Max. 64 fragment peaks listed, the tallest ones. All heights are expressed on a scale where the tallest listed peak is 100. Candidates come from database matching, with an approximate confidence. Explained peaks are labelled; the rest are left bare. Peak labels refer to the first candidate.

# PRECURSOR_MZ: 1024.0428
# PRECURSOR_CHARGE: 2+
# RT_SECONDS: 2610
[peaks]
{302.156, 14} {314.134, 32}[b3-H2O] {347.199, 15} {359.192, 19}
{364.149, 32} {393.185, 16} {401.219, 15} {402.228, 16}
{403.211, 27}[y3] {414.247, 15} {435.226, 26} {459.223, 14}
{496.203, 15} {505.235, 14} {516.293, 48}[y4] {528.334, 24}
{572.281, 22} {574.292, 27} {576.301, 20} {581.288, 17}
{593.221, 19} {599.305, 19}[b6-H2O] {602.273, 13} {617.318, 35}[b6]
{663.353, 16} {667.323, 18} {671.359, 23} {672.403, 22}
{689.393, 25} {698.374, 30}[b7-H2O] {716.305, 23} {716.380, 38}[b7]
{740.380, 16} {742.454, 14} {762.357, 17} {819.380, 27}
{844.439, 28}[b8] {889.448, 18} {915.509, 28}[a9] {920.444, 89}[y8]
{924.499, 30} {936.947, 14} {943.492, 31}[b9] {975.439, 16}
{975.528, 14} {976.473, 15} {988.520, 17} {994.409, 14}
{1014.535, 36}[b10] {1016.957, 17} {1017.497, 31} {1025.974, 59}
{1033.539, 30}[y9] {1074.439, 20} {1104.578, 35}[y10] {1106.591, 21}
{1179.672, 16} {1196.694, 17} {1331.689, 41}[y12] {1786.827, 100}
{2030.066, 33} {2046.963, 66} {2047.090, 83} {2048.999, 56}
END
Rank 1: TTEVSVVQVALTSDTLPMR
Reliability: 0.90
Close rivals: none in contention
Modifications: none
Calculated monoisotopic mass: 2046.0667 Da
Precursor mass error: +2.1 ppm
Explained intensity: 31%
From protein: Cation/multidrug efflux pump acrB5 (acrB5, A0A0H3CCP7)
Residues: 135-153
Precursor neutral mass: 2046.071 Da

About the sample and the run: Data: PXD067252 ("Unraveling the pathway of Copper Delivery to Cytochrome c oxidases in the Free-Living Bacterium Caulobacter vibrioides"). In terms of species, the sample is from Caulobacter vibrioides NA1000. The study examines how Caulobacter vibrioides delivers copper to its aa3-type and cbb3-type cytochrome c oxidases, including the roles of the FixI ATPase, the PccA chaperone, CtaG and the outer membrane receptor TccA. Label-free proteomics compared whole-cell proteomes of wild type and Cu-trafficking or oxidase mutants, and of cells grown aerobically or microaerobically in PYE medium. Proteolytic enzyme: trypsin. Note that the instrument was timsTOF Pro.